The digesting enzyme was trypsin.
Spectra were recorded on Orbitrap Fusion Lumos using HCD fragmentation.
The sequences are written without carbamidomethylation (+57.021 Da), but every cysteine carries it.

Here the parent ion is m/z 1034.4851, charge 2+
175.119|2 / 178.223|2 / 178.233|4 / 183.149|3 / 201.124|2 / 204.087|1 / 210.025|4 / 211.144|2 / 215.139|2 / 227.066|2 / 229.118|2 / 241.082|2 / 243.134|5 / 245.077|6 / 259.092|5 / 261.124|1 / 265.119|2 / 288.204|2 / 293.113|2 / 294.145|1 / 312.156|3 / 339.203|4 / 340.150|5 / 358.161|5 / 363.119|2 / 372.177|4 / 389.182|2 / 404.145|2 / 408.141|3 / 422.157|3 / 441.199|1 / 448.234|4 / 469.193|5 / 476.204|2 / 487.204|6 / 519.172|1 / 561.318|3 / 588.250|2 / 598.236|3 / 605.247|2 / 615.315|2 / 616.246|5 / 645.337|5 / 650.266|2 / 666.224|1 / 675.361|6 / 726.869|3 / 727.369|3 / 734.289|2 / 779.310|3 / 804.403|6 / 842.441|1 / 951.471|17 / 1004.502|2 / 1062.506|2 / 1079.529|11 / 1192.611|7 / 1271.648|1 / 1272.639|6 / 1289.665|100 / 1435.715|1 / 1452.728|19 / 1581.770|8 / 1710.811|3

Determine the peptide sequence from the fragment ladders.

From precursor m/z 1034.4851 and charge 2+, the neutral mass comes to 2066.956 Da.

y ladder from the C-terminus, baseline water + proton = 19.018:
y1 175.119: +156.101 = R
y2 288.204: +113.085 = L/I
y3 448.234: +160.030 = C(+57.02)
y4 561.318: +113.084 = L/I
y5 675.361: +114.043 = N
y6 804.403: +129.042 = E
y7 951.471: +147.068 = F
y8 1079.529: +128.058 = Q
y9 1192.611: +113.082 = L/I
y10 1289.665: +97.054 = P
y11 1452.728: +163.063 = Y
y12 1581.770: +129.042 = E
y13 1710.811: +129.041 = E
The last y ion falls 357.15 short of MH+, which corresponds to a gap that this step does not resolve

Series: b; read from: N-terminus; start: a proton (1.007):
b2 245.077: +244.070 = a gap (could be D + E, or M(+15.99) + P, in either order)
b3 358.161: +113.084 = L/I
b4 487.204: +129.043 = E
b5 616.246: +129.042 = E
b6 779.310: +163.064 = Y

So far the sequence reads (244.070 Da)LEEYPLQFENLCLR, with masses in place of the unread parts. L stands for leucine or isoleucine, which have the same mass.

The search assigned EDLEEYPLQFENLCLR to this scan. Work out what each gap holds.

Gap 244.070 -> ED (244.070)
Total: 2066.962 Da calculated, 2066.956 Da from the precursor.

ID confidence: almost certain, 99%
Ion assignments: {"175.119": "y1+", "183.149": "int. PL-CO", "201.124": "int. DL-CO", "211.144": "int. PL", "215.139": "int. LE-CO", "227.066": "b2-H2O+", "229.118": "int. DL", "241.082": "int. EE-H2O", "243.134": "int. LE", "245.077": "b2+", "259.092": "int. EE", "261.124": "int. YP", "265.119": "int. EY-CO", "288.204": "y2+", "293.113": "int. EY", "339.203": "int. PLQ", "340.150": "b3-H2O+", "358.161": "b3+", "372.177": "int. LEE", "404.145": "int. EEY-H2O", "422.157": "int. EEY", "448.234": "y3+", "469.193": "b4-H2O+", "487.204": "b4+", "561.318": "y4+", "588.250": "a5+", "598.236": "b5-H2O+", "615.315": "int. PLQFE", "616.246": "b5+", "645.337": "y10++", "675.361": "y5+", "726.869": "y11++", "727.369": "y11++ isotope", "779.310": "b6+", "804.403": "y6+", "951.471": "y7+", "1062.506": "y8-NH3+", "1079.529": "y8+", "1192.611": "y9+", "1271.648": "y10-H2O+", "1272.639": "y10-NH3+", "1289.665": "y10+", "1435.715": "y11-NH3+", "1452.728": "y11+", "1581.770": "y12+", "1710.811": "y13+"}